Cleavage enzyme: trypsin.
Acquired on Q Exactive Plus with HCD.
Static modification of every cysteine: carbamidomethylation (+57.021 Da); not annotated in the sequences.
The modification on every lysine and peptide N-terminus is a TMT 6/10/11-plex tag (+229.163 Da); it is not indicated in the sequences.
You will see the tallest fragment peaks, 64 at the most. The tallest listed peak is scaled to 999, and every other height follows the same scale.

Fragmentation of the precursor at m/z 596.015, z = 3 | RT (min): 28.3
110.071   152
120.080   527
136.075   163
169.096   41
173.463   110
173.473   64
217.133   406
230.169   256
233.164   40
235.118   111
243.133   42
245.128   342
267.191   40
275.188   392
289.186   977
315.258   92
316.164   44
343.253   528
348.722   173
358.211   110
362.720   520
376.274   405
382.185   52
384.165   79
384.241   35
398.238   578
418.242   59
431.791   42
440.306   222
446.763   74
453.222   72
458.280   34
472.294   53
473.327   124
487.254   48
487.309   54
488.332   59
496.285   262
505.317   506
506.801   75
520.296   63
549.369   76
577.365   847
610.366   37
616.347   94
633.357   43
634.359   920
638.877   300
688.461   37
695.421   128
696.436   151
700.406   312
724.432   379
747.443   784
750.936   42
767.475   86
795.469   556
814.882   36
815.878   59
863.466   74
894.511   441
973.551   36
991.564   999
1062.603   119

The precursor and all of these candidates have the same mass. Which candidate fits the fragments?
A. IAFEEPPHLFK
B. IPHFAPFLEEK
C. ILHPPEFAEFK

Candidate B: IPHFAPFLEEK. b and y ions matched to peaks: 2 for A, 18 for B and 2 for C.

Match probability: 0.99
Fragment annotation:
  991.564 y6
  289.186 b3^2
  634.359 y3
  577.365 b3
  747.443 y4
  398.238 b5^2
  795.469 b5
  343.253 b1
  120.080 imm(F)
  362.720 b4^2
  505.317 y2
  894.511 y5
  217.133 internal PF-CO
  376.274 y1
  724.432 b4
  245.128 internal PF
  496.285 y6^2
  230.169 tag ion
  440.306 b2
  110.071 imm(H)
  696.436 a4
  1062.603 y7
  235.118 internal PH
  358.211 internal PFL
  616.347 y3-H2O
  315.258 a1
  767.475 a5
  549.369 a3
  446.763 b6^2
  453.222 internal PHFA
  520.296 b7^2
  487.309 y2-H2O
  382.185 internal PHF
  487.254 internal PFLE
  316.164 internal FAP
  243.133 internal LE
  169.096 internal AP
  973.551 y6-H2O